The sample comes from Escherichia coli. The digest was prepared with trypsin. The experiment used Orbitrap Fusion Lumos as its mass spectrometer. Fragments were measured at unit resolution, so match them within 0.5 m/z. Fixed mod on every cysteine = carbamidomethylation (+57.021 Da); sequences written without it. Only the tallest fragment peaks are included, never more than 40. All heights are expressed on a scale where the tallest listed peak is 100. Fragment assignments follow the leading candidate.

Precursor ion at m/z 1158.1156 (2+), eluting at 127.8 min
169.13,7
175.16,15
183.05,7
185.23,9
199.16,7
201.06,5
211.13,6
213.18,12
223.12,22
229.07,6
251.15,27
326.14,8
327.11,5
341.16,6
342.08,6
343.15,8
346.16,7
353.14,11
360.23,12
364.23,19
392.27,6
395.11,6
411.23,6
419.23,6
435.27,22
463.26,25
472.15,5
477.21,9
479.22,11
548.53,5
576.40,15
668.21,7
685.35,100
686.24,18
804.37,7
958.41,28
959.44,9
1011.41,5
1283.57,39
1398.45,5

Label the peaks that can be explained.
175.16 = y1+, 185.23 = a2+, 213.18 = b2+, 229.07 = y2-NH3+, 326.14 = b3+, 343.15 = y3-NH3+, 360.23 = y3+, 435.27 = a4+, 463.26 = b4+, 472.15 = y4-NH3+, 576.40 = b5+, 668.21 = y6-NH3+, 685.35 = y6+, 686.24 = y6+ isotope, 804.37 = b7+, 958.41 = y9+, 959.44 = y9+ isotope, 1283.57 = y12+

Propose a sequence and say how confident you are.
1. VLLHLIDIDPIDGTDPVENAR 99%

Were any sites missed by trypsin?
Missed cleavages: none.

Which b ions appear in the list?
b2, b3, b4, b5 and b7.

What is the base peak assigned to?
m/z 685.35 = y6+; the last 6 residues (PVENAR), charge 1+.